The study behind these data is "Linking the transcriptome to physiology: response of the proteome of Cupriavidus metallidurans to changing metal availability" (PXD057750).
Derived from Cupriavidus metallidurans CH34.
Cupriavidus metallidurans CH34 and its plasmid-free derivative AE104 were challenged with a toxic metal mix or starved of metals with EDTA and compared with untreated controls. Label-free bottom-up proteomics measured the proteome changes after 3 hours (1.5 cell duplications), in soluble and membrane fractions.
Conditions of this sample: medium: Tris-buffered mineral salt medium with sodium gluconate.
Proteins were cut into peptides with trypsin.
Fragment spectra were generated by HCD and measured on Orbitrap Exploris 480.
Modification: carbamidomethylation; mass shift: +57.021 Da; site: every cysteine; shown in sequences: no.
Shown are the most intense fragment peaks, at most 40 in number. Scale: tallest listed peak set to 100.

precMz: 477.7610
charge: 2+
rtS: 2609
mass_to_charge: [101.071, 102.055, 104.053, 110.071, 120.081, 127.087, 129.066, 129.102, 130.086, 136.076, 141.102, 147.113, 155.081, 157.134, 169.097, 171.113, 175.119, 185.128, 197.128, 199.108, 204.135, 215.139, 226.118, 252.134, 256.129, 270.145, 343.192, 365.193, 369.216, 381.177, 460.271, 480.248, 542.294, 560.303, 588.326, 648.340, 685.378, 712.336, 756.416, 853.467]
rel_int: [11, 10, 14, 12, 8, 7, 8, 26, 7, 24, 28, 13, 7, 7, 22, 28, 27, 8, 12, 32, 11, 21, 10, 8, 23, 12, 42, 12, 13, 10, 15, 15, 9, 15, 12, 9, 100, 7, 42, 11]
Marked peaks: y1 +R (175.12), y3 +WV (460.27), y4 +Q (588.33), y5 +P (685.38), y5++ (343.19), y6 +A (756.42), y7 +P (853.47), b2 +TP (199.11), b3 +A (270.15), b3-H2O (252.13), a2 (171.11), internal-PA-CO (141.10), internal-PA (169.10), internal-PQ (226.12), immonium Q (101.07)
Putative IDs:
1. TPAPQWVR | very strong
PTMs: none | Elemental formula: C44H67N13O11 | Calculated mass: 953.5083 Da | Intensity explained: 57% | Bond coverage: 6 of 7 | Protein: Amidohydrolase 3 domain-containing protein (Rmet_5313, Q1LCF4) | Protein positions: 105-112 | Species: Cupriavidus metallidurans | Precursor neutral mass: 953.507 Da | Residues the ladder does not order: W6-V7